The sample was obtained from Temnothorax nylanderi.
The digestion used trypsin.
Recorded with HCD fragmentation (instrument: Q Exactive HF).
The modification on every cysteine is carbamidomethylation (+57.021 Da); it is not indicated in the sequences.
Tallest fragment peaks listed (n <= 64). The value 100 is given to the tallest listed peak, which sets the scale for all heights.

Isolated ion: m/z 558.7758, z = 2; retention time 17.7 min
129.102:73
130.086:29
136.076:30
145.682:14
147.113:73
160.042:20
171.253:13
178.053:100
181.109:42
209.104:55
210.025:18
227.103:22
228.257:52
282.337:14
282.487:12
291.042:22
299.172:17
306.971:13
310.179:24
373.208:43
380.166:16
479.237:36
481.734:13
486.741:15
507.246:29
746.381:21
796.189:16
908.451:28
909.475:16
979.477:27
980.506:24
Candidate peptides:
#1 HAGNVQEAYK (99%)
Precursor error: +1.0 ppm
Backbone bonds with an ion: 6 of 9
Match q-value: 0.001
Order not shown by the fragments: G3-N4, Q6-A8
Fragment assignments:
129.102:73 = y1-H2O
130.086:29 = y1-NH3
136.076:30 = Y immonium
145.682:14 = ?
147.113:73 = y1
160.042:20 = ?
171.253:13 = ?
178.053:100 = ?
181.109:42 = a2
209.104:55 = b2
210.025:18 = ?
227.103:22 = ?
228.257:52 = ?
282.337:14 = ?
282.487:12 = ?
291.042:22 = ?
299.172:17 = ?
306.971:13 = ?
310.179:24 = y2
373.208:43 = ?
380.166:16 = b4
479.237:36 = b5
481.734:13 = y9-NH3²⁺
486.741:15 = ?
507.246:29 = ?
746.381:21 = ?
796.189:16 = ?
908.451:28 = y8
909.475:16 = ?
979.477:27 = y9
980.506:24 = ?